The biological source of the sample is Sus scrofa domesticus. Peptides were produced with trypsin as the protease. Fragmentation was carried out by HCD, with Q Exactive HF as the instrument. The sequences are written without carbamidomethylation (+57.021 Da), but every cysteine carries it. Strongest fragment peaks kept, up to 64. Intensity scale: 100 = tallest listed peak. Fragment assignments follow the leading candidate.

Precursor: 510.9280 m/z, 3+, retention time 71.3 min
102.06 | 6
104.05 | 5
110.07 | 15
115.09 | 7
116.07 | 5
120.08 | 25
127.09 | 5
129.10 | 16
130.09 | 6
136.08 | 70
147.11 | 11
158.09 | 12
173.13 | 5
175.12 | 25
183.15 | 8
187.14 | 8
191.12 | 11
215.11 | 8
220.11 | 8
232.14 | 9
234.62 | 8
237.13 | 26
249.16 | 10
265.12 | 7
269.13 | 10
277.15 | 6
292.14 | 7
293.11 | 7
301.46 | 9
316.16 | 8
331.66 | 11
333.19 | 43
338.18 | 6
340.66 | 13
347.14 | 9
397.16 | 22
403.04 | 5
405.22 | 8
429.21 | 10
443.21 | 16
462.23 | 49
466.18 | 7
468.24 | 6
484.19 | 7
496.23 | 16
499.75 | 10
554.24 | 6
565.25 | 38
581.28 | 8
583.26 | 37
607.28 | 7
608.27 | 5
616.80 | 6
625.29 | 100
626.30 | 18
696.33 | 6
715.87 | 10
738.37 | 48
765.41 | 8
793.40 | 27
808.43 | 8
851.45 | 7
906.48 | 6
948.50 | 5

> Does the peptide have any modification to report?
No, none.

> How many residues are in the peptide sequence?
13 residues.

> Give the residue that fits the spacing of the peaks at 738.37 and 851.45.
Subtraction gives 113.08, which matches the residue mass of leucine or isoleucine (L/I) (113.08).

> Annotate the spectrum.
175.12 y1+ +R, 232.14 y2+ +G, 333.19 y3+ +T, 462.23 y4+ +E, 625.29 y5+ +Y, 738.37 y6+ +L, 851.45 y7+ +L, 237.13 b2+ +VH, 397.16 b3+ +C, 496.23 b4+ +V, 583.26 b5+ +S, 292.14 b5++, 340.66 b6++ +P, 793.40 b7+ +L, 906.48 b8+ +L, 158.09 y1-NH3+, 215.11 y2-NH3+, 316.16 y3-NH3+, 607.28 y5-H2O+, 565.25 b5-H2O+, 331.66 b6-H2O++, 468.24 a4+, 765.41 a7+, 249.16 int LY-CO, 265.12 int YE-CO, 277.15 int LY, 293.11 int YE, 347.14 int CVS, 484.19 int HCVS, 102.06 imm E, 110.07 imm H, 136.08 imm Y

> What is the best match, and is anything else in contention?
VHCVSPLLYETGR, 99%